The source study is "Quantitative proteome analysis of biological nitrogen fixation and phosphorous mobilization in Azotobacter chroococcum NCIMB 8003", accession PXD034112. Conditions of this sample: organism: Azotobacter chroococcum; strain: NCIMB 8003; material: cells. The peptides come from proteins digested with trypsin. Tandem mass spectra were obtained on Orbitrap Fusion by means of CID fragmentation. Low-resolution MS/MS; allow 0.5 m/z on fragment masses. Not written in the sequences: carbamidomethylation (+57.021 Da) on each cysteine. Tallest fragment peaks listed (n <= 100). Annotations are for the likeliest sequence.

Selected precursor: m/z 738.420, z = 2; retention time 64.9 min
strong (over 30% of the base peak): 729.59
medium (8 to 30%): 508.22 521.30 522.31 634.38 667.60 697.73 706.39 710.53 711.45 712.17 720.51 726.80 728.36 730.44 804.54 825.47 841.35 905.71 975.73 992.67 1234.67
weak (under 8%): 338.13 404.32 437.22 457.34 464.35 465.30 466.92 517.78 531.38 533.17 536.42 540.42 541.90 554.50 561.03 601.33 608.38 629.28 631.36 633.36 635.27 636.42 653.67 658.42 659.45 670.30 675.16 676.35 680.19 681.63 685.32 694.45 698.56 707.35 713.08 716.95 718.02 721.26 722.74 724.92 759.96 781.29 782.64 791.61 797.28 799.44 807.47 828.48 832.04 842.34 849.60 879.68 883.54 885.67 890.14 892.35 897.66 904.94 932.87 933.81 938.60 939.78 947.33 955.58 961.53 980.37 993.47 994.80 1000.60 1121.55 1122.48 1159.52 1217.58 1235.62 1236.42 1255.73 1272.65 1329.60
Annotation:
m/z 464.35: y4
m/z 521.30: y5 +G
m/z 634.38: y6 +L
m/z 804.54: y8 +GL
m/z 905.71: y9 +T
m/z 992.67: y10 +S
m/z 1234.67: y12 +LE
m/z 955.58: b9
m/z 1159.52: b11 +GM[+15.9949]
m/z 1272.65: b12 +I
m/z 975.73: y10-NH3
m/z 554.50: b5-NH3
m/z 711.45: b7-H2O
m/z 825.47: b8-NH3
m/z 938.60: b9-NH3
m/z 1255.73: b12-NH3
m/z 729.59: prec-H2O^2
m/z 522.31: y5 isotope
m/z 635.27: y6 isotope
m/z 939.78: b9-NH3 isotope
m/z 1235.62: y12 isotope
Peptide matches:
1) QILESTGLLGM[+15.9949]IGK 0.99
PTMs: oxidation on M11 | Theoretical neutral mass: 1474.8065 Da | Explained intensity: 40% | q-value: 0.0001 | Precursor neutral mass: 1474.825 Da | Order not fixed by the main ion series: Q1-I2, L3-E4, G7-L8, G13-K14